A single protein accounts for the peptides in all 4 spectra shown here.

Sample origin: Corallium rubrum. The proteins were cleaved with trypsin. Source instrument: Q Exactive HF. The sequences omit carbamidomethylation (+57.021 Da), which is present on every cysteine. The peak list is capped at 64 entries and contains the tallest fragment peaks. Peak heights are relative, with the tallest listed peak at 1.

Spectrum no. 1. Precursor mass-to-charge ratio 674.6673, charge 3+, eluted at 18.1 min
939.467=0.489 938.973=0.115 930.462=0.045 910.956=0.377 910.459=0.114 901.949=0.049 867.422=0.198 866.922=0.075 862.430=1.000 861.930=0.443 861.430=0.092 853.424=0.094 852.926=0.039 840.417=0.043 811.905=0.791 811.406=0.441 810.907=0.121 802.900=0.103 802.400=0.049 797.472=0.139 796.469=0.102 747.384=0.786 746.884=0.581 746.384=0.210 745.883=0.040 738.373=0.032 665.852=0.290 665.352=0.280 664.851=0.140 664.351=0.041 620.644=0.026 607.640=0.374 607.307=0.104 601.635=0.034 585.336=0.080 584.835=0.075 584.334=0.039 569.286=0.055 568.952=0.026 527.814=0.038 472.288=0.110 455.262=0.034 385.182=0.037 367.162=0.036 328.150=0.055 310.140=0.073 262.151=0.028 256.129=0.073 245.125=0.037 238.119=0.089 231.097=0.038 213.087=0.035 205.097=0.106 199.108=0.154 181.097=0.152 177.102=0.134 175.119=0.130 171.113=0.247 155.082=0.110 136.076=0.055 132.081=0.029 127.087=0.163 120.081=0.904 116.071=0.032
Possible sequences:
1) FGPTEYCNTRPVQPISR: confident
Annotated peaks:
175.119	y1
262.151	y2
472.288	y4
796.469	y7
584.334	y10^2
664.351	y11^2
745.883	y12^2
205.097	b2
245.125	y2-NH3
455.262	y4-NH3
177.102	a2
120.081	F immonium
136.076	Y immonium

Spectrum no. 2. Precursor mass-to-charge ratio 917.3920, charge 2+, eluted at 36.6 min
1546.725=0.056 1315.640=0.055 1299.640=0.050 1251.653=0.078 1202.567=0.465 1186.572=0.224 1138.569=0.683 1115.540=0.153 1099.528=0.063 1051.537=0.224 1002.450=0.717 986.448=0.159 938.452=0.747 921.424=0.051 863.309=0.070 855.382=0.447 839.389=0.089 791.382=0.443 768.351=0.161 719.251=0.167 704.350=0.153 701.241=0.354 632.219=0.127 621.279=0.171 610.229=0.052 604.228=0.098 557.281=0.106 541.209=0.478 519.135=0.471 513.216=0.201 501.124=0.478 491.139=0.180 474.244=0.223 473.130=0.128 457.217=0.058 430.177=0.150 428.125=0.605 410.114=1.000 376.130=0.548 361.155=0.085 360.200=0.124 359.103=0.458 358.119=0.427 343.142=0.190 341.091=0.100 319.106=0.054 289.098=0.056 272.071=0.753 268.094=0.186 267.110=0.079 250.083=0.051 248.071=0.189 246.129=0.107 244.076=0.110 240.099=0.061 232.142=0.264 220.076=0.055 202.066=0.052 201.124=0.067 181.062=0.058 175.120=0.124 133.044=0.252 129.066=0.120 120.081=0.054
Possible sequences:
1) [Gln->pyro-Glu]-QCSCISIFSFM[Oxidation]NQGR: confident
Annotated peaks:
175.120	y1
232.142	y2
360.200	y3
474.244	y4
621.279	y5
768.351	y6
855.382	y7
1002.450	y8
1115.540	y9
1202.567	y10
1315.640	y11
272.071	b2
359.103	b3
519.135	b4
632.219	b5
719.251	b6
457.217	y4-NH3
557.281	y5-CH4SO
704.350	y6-CH4SO
791.382	y7-CH4SO
938.452	y8-CH4SO
1051.537	y9-CH4SO
1138.569	y10-CH4SO
1251.653	y11-CH4SO
341.091	b3-H2O
501.124	b4-H2O
701.241	b6-H2O
244.076	a2
491.139	a4
604.228	a5
201.124	internal IS
220.076	internal CS-CO
248.071	internal CS
361.155	internal SCI
120.081	F immonium
133.044	C(cam) immonium

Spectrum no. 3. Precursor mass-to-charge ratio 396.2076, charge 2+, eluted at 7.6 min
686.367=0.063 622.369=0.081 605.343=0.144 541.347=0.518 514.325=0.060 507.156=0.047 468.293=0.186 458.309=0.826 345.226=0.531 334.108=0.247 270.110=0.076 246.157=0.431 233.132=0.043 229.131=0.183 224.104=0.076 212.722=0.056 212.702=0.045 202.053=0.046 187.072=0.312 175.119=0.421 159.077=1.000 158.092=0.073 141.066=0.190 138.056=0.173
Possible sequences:
1) DAM[Oxidation]LVAR: confident
Annotated peaks:
175.119	y1
246.157	y2
345.226	y3
458.309	y4
605.343	y5
187.072	b2
334.108	b3
158.092	y1-NH3
229.131	y2-NH3
541.347	y5-CH4SO
270.110	b3-CH4SO
159.077	a2

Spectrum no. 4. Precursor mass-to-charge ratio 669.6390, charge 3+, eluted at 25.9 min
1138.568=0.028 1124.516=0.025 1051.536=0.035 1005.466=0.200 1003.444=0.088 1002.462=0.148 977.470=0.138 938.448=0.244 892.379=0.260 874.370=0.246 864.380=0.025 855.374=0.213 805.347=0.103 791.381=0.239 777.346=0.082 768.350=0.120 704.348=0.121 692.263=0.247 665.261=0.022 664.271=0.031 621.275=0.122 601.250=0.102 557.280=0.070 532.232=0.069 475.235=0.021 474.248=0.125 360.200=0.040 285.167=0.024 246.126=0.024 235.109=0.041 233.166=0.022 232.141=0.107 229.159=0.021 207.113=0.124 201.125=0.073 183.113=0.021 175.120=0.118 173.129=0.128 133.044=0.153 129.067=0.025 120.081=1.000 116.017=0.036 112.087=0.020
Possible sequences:
1) RQCSCISIFSFM[Oxidation]NQGR: confident
Annotated peaks:
175.120	y1
232.141	y2
360.200	y3
474.248	y4
621.275	y5
768.350	y6
855.374	y7
285.167	b2
532.232	b4
692.263	b5
805.347	b6
892.379	b7
1005.466	b8
557.280	y5-CH4SO
704.348	y6-CH4SO
791.381	y7-CH4SO
938.448	y8-CH4SO
1051.536	y9-CH4SO
1138.568	y10-CH4SO
874.370	b7-H2O
664.271	a5
864.380	a7
977.470	a8
173.129	internal IS-CO
183.113	internal IS-H2O
201.125	internal IS
207.113	internal FS-CO
235.109	internal FS
112.087	R-NH3 immonium
120.081	F immonium
133.044	C(cam) immonium

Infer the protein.
Scleritin (I1VRM5).

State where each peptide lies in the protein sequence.
RQCSCISIFSFMNQGR (89-104), QCSCISIFSFMNQGR (90-104), DAMLVAR (105-111), FGPTEYCNTRPVQPISR (124-140).

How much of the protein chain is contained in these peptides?
They cover 26% of the protein, 40 of its 155 residues.